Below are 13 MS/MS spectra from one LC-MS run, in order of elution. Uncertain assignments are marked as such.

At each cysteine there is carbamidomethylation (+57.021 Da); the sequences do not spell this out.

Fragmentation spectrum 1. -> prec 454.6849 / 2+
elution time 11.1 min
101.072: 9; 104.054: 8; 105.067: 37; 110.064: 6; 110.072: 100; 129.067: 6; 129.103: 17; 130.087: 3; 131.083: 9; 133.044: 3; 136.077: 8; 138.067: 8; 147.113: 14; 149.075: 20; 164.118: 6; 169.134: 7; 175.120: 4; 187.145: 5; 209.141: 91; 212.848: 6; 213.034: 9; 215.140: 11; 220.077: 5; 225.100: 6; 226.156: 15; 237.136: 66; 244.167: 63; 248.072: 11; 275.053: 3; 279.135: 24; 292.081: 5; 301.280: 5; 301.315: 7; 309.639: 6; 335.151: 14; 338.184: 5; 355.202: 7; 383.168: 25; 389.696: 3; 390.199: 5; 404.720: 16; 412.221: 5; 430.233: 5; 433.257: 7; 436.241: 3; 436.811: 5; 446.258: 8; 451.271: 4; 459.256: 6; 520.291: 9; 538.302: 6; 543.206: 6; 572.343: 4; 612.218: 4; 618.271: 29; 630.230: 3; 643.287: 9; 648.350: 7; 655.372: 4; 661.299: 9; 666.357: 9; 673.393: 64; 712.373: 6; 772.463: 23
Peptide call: unassigned

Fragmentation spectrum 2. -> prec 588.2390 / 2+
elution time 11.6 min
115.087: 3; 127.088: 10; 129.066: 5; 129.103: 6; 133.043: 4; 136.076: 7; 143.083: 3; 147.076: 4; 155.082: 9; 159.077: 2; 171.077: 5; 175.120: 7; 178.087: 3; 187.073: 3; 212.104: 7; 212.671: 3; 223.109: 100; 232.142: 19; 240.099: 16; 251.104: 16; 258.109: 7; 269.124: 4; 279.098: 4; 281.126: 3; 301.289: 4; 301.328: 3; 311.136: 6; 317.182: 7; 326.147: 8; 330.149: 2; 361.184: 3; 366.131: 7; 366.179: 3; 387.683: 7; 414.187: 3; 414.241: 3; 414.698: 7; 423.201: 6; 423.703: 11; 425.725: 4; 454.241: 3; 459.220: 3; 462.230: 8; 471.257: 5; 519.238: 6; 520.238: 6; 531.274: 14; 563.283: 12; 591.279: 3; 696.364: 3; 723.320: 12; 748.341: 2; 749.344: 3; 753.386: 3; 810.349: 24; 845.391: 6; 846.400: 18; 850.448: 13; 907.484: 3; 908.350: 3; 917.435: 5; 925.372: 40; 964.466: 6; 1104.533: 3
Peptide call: SYDSCTTEGR
Conf.: 0.99
Close rivals: none
Theoretical neutral mass: 1174.4561 Da
Mass error: +6.3 ppm
Intensity explained: 51%
Peak identities:
- 133.043: C(cam) immonium
- 136.076: Y immonium
- 159.077: internal EG-CO
- 175.120: y1
- 187.073: internal EG
- 223.109: a2
- 232.142: y2
- 251.104: b2
- 279.098: internal YD
- 361.184: y3
- 366.131: b3
- 462.230: y4
- 563.283: y5
- 723.320: y6
- 810.349: y7
- 908.350: y8-NH3
- 925.372: y8

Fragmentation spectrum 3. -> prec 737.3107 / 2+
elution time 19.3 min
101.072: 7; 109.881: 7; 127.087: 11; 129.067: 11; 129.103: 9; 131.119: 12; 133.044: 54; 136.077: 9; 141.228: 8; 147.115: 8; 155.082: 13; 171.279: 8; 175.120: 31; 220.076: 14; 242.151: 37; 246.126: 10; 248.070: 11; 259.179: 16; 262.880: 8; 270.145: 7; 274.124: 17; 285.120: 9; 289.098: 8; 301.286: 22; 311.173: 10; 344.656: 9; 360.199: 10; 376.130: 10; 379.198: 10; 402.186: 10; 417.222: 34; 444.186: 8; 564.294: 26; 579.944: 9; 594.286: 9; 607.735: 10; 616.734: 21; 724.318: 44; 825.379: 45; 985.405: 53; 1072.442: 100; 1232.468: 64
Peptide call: GAICSCTCFGGQR
Conf.: 0.99
Close rivals: none
Theoretical neutral mass: 1472.5959 Da
Mass error: +7.4 ppm
Intensity explained: 74%
Peak identities:
- 101.072: a2
- 129.067: b2
- 133.044: C(cam) immonium
- 175.120: y1
- 220.076: internal CS-CO
- 242.151: b3
- 246.126: internal IC-CO
- 248.070: internal CS
- 274.124: internal IC
- 360.199: y3
- 402.186: b4
- 417.222: y4
- 564.294: y5
- 607.735: y10-H2O²⁺
- 616.734: y10²⁺
- 724.318: y6
- 825.379: y7
- 985.405: y8
- 1072.442: y9
- 1232.468: y10

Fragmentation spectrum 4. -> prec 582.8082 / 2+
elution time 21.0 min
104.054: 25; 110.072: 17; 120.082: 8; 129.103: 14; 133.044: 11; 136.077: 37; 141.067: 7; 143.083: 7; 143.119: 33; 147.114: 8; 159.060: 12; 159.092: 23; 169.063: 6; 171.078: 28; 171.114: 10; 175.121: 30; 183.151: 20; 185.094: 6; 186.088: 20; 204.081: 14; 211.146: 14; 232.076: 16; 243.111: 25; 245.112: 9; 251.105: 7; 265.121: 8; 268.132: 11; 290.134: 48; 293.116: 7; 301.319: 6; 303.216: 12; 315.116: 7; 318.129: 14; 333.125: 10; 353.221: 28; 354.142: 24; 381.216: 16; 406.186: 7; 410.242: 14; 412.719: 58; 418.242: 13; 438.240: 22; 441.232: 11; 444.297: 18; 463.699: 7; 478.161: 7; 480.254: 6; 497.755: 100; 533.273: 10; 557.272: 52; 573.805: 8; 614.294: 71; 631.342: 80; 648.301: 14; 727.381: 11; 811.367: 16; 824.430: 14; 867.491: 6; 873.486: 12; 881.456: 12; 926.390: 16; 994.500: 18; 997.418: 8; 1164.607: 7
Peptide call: GLP(ox)GPLGPP(ox)GDR
Conf.: 0.70
Close rivals: something else [0.30]
Peak identities:
- 143.119: a2
- 171.114: b2
- 175.121: y1
- 268.132: internal P(ox)GP
- 381.216: internal LP(ox)GP
- 410.242: a5
- 412.719: y8²⁺
- 438.240: b5
- 441.232: y9²⁺
- 497.755: y10²⁺
- 557.272: y5
- 573.805: p-H2O²⁺
- 614.294: y6
- 727.381: y7
- 824.430: y8
- 881.456: y9
- 994.500: y10
- 1164.607: p

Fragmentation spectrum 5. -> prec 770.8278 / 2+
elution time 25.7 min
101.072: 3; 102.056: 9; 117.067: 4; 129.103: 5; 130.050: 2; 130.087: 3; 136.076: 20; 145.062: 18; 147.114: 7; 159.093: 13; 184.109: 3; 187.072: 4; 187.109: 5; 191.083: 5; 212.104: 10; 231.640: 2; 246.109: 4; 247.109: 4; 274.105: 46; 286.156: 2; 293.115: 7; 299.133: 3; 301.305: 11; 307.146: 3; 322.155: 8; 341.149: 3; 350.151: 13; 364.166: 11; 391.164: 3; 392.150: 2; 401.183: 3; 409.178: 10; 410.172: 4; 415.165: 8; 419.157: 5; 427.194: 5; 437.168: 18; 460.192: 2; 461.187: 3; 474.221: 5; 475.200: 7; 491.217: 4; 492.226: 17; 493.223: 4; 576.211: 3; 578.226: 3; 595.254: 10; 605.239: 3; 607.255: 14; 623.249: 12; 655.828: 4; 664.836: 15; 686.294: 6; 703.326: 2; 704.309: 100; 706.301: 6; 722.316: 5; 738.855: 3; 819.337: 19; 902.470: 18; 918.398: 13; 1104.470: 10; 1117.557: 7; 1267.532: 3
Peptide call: SGEYWVDPN(deam)QGCK
Conf.: 0.99
Close rivals: none
Theoretical neutral mass: 1539.6300 Da
Mass error: +7.2 ppm
Intensity explained: 73%
Peak identities:
- 101.072: Q immonium
- 102.056: E immonium
- 117.067: a2
- 129.103: y1-H2O
- 130.087: y1-NH3
- 136.076: Y immonium
- 145.062: b2
- 147.114: y1
- 159.093: W immonium
- 187.072: internal GE
- 246.109: a3
- 274.105: b3
- 286.156: internal WV
- 293.115: internal EY
- 307.146: y2
- 322.155: internal YW-CO
- 341.149: internal PN(deam)Q
- 350.151: internal YW
- 364.166: y3
- 401.183: internal WVD
- 410.172: y7²⁺
- 419.157: b4-H2O
- 437.168: b4
- 475.200: y4-NH3
- 492.226: y4
- 595.254: a5
- 605.239: b5-H2O
- 607.255: y5
- 623.249: b5
- 704.309: y6
- 722.316: b6
- 819.337: y7
- 918.398: y8
- 1104.470: y9
- 1267.532: y10

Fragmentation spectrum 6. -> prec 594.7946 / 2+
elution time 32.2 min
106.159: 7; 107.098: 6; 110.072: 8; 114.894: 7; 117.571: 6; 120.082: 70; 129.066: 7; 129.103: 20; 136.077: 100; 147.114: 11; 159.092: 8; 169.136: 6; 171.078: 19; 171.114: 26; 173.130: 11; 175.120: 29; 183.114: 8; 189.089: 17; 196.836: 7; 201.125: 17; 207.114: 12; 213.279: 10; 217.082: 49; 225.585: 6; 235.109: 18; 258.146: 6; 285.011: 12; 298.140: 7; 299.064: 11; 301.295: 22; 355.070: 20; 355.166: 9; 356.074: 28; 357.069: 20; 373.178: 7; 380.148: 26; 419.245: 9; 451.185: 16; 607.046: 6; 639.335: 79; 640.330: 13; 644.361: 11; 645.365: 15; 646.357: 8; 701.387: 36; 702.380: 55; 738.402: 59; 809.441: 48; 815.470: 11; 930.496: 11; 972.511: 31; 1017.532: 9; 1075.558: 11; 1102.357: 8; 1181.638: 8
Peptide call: TDYAVGYMLR
Conf.: 0.99
Close rivals: none
Theoretical neutral mass: 1187.5645 Da
Mass error: +8.5 ppm
Intensity explained: 47%
Peak identities:
- 136.077: Y immonium
- 171.114: internal AV
- 175.120: y1
- 189.089: a2
- 207.114: internal YA-CO
- 217.082: b2
- 235.109: internal YA
- 380.148: b3
- 419.245: y3
- 451.185: b4
- 639.335: y5
- 738.402: y6
- 809.441: y7
- 972.511: y8

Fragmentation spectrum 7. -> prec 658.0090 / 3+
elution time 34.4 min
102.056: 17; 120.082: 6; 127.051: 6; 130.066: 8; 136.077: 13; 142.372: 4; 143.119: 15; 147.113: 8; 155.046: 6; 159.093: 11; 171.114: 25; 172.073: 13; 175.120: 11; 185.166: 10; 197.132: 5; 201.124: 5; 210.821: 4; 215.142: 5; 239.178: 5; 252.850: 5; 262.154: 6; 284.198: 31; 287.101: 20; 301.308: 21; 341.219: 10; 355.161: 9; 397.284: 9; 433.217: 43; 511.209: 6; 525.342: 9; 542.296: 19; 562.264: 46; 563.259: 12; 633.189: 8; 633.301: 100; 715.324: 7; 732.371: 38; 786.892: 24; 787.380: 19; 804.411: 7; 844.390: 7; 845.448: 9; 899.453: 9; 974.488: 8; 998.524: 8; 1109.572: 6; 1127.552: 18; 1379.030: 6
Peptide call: AVILQGSN(deam)DVELVAEGNSR
Conf.: 0.90
Close rivals: none
Theoretical neutral mass: 1970.9909 Da
Mass error: +7.2 ppm
Intensity explained: 62%
Peak identities:
- 102.056: E immonium
- 143.119: a2
- 171.114: b2
- 172.073: internal GN
- 175.120: y1
- 262.154: y2
- 284.198: b3
- 397.284: b4
- 433.217: y4
- 525.342: b5
- 562.264: y5
- 633.301: y6
- 715.324: y14-H2O²⁺
- 732.371: y7
- 845.448: y8
- 899.453: b9
- 974.488: y9
- 998.524: b10
- 1109.572: b11-H2O
- 1127.552: b11

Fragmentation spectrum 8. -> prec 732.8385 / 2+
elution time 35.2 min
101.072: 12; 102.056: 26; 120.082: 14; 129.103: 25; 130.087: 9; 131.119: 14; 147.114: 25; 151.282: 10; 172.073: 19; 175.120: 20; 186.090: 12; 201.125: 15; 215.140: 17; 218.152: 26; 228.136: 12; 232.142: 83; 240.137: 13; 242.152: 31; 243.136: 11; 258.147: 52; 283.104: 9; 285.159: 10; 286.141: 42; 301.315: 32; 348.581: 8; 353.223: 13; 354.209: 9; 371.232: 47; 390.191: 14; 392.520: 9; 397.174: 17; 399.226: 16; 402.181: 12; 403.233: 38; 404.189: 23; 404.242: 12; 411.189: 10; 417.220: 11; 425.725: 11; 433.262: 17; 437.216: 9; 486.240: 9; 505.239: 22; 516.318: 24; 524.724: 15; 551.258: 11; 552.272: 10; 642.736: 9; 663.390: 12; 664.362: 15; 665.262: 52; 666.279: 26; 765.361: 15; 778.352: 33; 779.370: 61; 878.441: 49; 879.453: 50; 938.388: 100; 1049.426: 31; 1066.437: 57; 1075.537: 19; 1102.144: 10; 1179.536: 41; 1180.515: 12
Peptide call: GN(deam)LLQCICTGN(deam)GR
Conf.: 0.75
Close rivals: something else [0.25]
Peak identities:
- 101.072: Q immonium
- 175.120: y1
- 232.142: y2
- 258.147: a3
- 286.141: b3
- 371.232: a4
- 399.226: b4
- 402.181: internal LQC
- 404.189: y4
- 505.239: y5
- 524.724: y9-H2O²⁺
- 665.262: y6
- 778.352: y7
- 938.388: y8
- 1049.426: y9-NH3
- 1066.437: y9
- 1179.536: y10

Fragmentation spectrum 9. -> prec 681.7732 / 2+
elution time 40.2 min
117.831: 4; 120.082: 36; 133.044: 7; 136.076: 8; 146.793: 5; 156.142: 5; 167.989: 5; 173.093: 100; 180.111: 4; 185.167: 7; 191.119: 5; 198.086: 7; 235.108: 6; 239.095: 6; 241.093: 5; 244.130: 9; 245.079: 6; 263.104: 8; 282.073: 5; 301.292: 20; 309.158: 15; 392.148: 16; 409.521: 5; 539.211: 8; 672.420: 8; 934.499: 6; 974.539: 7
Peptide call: FDEFFSEGCAPG
Conf.: 0.85
Close rivals: something else [0.15]
Theoretical neutral mass: 1361.5234 Da
Mass error: +6.2 ppm
Intensity explained: 58%
Peak identities:
- 120.082: F immonium
- 133.044: C(cam) immonium
- 173.093: y2
- 235.108: a2
- 244.130: y3
- 245.079: internal DE
- 263.104: b2
- 392.148: b3

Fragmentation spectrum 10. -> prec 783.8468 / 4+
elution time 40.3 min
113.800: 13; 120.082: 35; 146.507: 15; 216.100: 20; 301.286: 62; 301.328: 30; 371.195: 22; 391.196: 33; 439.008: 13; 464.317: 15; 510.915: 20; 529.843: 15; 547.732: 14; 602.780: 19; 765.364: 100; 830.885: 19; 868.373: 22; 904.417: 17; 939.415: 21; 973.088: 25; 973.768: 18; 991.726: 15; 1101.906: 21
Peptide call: TNTNVNCPIECFMPLDVQADREDSRE, carrying a sodium ion in place of a proton (+21.982 Da) at an undetermined site
Conf.: 0.40
Close rivals: something else [0.60]
Peak identities:
- 120.082: F immonium
- 216.100: b2
- 391.196: y3
- 602.780: y10²⁺
- 765.364: y13²⁺
- 830.885: y14²⁺
- 868.373: y21³⁺
- 904.417: y15²⁺
- 939.415: y23³⁺
- 973.088: y24³⁺

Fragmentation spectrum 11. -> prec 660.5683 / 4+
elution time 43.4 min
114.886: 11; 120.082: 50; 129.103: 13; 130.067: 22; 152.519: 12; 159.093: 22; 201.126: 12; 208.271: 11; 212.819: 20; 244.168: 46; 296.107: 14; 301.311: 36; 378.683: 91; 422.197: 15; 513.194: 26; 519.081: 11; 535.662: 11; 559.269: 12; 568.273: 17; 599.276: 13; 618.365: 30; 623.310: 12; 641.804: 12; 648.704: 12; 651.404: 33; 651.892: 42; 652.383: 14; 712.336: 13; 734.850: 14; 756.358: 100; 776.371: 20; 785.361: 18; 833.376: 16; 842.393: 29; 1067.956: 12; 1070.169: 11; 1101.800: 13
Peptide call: FN(deam)GGGHINHSIFWTNLSPN(deam)GGGEPK
Conf.: 0.75
Close rivals: FNGGGHIN(deam)HSIFWTNLSPN(deam)GGGEPK [0.05]; something else [0.20]
Positional isomers that this scan does not fully resolve.
Peak identities (top candidate):
- 120.082: F immonium
- 129.103: y1-H2O
- 159.093: W immonium
- 201.126: internal SI
- 244.168: y2
- 378.683: y8²⁺
- 422.197: y9²⁺
- 513.194: internal PN(deam)GGGE
- 559.269: b11-H2O²⁺
- 568.273: b11²⁺
- 641.804: b12²⁺
- 734.850: b13²⁺
- 756.358: y8
- 776.371: b14-H2O²⁺
- 785.361: b14²⁺
- 842.393: b15²⁺

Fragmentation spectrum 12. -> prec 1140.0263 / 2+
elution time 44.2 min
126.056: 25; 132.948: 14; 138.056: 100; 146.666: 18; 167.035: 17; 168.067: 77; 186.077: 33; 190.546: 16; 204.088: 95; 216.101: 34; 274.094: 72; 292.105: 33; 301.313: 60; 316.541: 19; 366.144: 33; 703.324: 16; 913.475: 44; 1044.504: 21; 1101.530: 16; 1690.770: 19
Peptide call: TNVNCPIECFMPLDVQADR
Conf.: 0.90
Close rivals: none
Theoretical neutral mass: 2278.0181 Da
Mass error: +8.8 ppm
Intensity explained: 17%
Peak identities:
- 216.101: b2
- 703.324: y6
- 913.475: y8
- 1044.504: y9
- 1690.770: y14

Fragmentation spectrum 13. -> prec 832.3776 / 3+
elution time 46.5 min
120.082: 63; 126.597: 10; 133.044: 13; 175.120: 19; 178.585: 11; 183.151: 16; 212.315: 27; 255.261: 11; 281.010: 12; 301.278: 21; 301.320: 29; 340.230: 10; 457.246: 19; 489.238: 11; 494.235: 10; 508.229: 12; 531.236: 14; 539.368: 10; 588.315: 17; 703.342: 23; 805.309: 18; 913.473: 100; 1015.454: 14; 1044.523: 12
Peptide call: TN(deam)TNVNCPIECFMPLDVQADR
Conf.: 0.45
Close rivals: TNTN(deam)VNCPIECFMPLDVQADR [0.30]; TNTNVN(deam)CPIECFMPLDVQADR [0.10]; something else [0.15]
Positional isomers that this scan does not fully resolve.
Peak identities (top candidate):
- 120.082: F immonium
- 133.044: C(cam) immonium
- 175.120: y1
- 457.246: y8²⁺
- 489.238: y4
- 531.236: b5
- 588.315: y5
- 703.342: y6
- 805.309: b7
- 913.473: y8
- 1015.454: b9
- 1044.523: y9

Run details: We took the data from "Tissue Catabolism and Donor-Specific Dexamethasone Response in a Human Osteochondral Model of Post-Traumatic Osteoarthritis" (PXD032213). The biological source of the sample is Homo sapiens. Conditions of this sample: material: explant culture medium; clinical group: normal (Collins grade 0-1); treatment: mechanical injury + TNF-alpha/IL-6/sIL-6R; dose: 60% strain impact; 25 ng/mL TNF-alpha + 50 ng/mL IL-6 + 250 ng/mL sIL-6R; time: pooled medium days 3-21; medium: low-glucose phenol red-free DMEM. Digestion of the proteins employed trypsin. Instrument and fragmentation method: Q Exactive HF-X, HCD.